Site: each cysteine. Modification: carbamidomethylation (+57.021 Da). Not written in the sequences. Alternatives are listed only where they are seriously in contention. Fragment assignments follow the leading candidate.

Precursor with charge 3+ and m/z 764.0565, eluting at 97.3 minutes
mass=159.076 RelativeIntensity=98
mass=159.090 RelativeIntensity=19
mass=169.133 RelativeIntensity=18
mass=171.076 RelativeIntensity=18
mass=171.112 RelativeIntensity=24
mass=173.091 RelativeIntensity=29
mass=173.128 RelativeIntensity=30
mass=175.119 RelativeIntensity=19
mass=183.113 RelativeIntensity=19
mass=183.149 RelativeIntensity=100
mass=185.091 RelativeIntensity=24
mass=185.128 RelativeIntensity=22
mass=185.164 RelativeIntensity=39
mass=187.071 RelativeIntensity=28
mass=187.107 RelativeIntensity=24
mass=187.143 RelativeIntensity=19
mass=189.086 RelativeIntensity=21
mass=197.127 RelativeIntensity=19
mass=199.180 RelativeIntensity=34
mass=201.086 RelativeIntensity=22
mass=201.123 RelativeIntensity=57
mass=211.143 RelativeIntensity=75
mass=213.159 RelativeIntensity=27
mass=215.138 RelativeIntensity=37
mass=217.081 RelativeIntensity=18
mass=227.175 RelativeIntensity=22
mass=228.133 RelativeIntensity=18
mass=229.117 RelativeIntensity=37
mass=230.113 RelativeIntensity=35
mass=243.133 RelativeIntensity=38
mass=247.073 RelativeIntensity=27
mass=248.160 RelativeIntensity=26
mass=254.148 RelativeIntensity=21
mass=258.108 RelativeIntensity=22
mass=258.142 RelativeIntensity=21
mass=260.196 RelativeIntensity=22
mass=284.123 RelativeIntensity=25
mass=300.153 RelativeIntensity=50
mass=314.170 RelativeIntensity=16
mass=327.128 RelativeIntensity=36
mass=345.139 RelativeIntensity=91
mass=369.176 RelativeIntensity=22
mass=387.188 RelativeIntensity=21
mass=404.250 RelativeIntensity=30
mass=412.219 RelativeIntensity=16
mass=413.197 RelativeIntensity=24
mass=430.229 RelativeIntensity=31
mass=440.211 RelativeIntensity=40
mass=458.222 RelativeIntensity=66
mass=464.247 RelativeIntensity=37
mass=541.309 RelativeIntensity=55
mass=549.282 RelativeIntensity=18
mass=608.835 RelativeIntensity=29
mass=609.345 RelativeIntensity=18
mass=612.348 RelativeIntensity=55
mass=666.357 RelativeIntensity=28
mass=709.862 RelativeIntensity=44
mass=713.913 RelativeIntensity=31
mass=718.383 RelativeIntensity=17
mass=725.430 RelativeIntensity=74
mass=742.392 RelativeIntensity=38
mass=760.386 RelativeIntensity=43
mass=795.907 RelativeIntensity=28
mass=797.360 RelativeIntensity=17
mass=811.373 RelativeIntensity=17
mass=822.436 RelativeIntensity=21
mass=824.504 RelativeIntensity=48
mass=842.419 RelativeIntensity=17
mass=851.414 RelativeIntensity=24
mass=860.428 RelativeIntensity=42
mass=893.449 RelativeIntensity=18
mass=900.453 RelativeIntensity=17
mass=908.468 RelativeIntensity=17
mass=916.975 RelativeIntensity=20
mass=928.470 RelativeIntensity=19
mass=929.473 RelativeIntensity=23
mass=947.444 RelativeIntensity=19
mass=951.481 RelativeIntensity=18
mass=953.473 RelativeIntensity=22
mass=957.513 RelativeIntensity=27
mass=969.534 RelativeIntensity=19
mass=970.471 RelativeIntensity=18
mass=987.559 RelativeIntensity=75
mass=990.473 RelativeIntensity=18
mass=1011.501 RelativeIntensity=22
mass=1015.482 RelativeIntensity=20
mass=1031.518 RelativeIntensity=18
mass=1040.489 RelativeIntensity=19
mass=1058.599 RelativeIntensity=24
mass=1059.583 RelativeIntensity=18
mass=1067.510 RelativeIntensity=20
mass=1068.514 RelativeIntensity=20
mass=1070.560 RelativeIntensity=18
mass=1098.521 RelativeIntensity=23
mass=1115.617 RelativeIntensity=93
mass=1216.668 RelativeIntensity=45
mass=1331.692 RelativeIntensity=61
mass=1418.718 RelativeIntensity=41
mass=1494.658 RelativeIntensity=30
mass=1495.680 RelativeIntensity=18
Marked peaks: 404.250: y4, 541.309: y5, 612.348: y6, 725.430: y7, 824.504: y8, 987.559: y9, 1058.599: y10, 1115.617: y11, 1216.668: y12, 608.835: y12++, 1331.692: y13, 666.357: y13++, 1418.718: y14, 709.862: y14++, 760.386: y15++, 795.907: y16++, 860.428: y17++, 916.975: y18++, 159.076: b2, 230.113: b3, 345.139: b4, 458.222: b5, 851.414: y17-H2O++, 908.468: y18-NH3++, 327.128: b4-H2O, 440.211: b5-H2O, 430.229: a5, 171.076: internal TS-H2O, 171.112: internal AV, 173.091: internal AT, 185.128: internal LA, 185.164: internal VL-CO, 187.071: internal AD, 189.086: internal TS, 199.180: internal LI-CO, 201.086: internal EA, 201.123: internal DL-CO, 213.159: internal VL, 215.138: internal IE-CO, 217.081: internal DT, 227.175: internal LI, 229.117: internal DL, 243.133: internal IE, 258.108: internal AAD, 258.142: internal SAV, 300.153: internal ADL, 314.170: internal IEA
Top hit: SAADLIEATSDTGAYVLAHSAVK - 99%
Matched intensity: 60% | Backbone bonds with an ion: 18 of 22

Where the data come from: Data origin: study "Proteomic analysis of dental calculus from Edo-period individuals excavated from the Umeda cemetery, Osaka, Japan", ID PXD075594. The sample: organism: Homo sapiens; material: dental calculus (archaeological). Digested with trypsin. Note that the data were acquired on Q Exactive Plus with HCD fragmentation.